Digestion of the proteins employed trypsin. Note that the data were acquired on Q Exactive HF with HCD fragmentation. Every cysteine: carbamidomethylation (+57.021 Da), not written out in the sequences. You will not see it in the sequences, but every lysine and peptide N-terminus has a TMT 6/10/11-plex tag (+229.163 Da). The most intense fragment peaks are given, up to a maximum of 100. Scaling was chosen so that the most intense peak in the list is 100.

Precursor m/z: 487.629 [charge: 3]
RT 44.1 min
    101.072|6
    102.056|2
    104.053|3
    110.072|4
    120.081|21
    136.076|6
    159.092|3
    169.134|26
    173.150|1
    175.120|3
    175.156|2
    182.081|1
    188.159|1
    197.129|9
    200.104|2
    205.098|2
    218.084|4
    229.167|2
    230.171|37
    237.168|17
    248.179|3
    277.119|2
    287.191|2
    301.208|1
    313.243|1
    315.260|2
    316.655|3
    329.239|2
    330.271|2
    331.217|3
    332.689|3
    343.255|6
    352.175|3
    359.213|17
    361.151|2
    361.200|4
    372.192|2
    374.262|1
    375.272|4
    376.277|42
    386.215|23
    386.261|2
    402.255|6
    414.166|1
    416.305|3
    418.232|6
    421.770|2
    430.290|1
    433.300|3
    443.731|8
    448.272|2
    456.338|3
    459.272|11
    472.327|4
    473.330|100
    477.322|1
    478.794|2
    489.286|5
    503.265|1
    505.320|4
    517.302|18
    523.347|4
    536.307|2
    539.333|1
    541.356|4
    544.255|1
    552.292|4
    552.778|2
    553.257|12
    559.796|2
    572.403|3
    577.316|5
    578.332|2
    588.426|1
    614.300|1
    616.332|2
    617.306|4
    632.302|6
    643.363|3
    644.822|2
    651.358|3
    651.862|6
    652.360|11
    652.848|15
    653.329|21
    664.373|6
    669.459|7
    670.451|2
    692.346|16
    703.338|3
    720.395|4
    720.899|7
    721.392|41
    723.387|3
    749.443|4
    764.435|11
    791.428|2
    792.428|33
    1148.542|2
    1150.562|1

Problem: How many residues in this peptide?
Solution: The peptide has 10 residues.

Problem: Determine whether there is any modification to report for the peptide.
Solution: No.

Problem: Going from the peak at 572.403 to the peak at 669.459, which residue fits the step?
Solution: The interval measures 97.056 and matches proline (P), residue mass 97.053.

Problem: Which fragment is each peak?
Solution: 376.277 -> y1, 473.330 -> y2, 237.168 -> y2++, 572.403 -> y3, 669.459 -> y4, 287.191 -> b1, 418.232 -> b2, 517.302 -> b3, 664.373 -> b4, 721.392 -> b5, 792.428 -> b6, 764.435 -> a6, 169.134 -> int PV-CO, 197.129 -> int PV, 205.098 -> int FG, 104.053 -> imm M, 120.081 -> imm F, 230.171 -> whole tag

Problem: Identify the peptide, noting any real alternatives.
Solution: GMVFGAPVPK
P(correct): 99%
Alternatives: none found